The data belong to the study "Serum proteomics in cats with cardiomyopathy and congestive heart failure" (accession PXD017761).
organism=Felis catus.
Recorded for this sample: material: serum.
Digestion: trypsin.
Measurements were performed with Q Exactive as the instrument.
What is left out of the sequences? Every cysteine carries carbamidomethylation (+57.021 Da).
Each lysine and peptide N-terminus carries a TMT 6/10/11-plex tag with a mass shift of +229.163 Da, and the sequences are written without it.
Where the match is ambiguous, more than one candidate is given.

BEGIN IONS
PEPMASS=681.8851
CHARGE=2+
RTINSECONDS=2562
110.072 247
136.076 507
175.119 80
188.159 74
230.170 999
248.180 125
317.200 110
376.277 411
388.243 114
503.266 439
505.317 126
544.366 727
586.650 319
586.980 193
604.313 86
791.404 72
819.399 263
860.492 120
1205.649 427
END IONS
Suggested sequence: SADTSQPAK
Match confidence: confident, 99%
Explained intensity: 61%
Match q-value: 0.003
From protein: Inter-alpha-trypsin inhibitor heavy chain 4 (ITIH4, A0ABI7XZM6)
Observed mass: 1361.756 Da
Labelled peaks: 376.277 -> y1, 544.366 -> y3, 860.492 -> y6, 317.200 -> b1, 388.243 -> b2, 503.266 -> b3, 604.313 -> b4, 819.399 -> b6, 791.404 -> a6, 230.170 -> tag ion